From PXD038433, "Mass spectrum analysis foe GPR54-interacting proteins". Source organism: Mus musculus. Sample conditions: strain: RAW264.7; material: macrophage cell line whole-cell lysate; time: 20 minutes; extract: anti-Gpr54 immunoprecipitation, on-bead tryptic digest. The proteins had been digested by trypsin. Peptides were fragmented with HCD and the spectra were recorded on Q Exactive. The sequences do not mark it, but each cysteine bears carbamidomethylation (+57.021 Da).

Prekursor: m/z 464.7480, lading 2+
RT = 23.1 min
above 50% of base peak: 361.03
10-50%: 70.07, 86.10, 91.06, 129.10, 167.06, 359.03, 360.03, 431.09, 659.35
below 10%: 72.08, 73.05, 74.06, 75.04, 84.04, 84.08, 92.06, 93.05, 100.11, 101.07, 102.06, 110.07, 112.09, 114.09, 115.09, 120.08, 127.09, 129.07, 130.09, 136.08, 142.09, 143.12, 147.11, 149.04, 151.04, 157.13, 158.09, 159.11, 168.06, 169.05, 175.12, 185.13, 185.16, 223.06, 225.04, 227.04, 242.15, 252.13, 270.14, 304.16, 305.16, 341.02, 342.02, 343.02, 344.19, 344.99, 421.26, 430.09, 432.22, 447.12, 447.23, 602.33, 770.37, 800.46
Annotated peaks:
* 175.12 = y1+
* 304.16 = y2+
* 432.22 = y3+
* 602.33 = y5+
* 659.35 = y6+
* 142.09 = b1+
* 270.14 = b2+
* 158.09 = y1-NH3+
* 252.13 = b2-H2O+
* 114.09 = a1+
* 242.15 = a2+
* 84.04 = imm(E-H2O)
* 86.10 = imm(L/I)
* 101.07 = imm(Q)
* 102.06 = imm(E)
* 112.09 = imm(R-NH3)
Top hit: [Formyl]-LQGGLQER, medium, 75%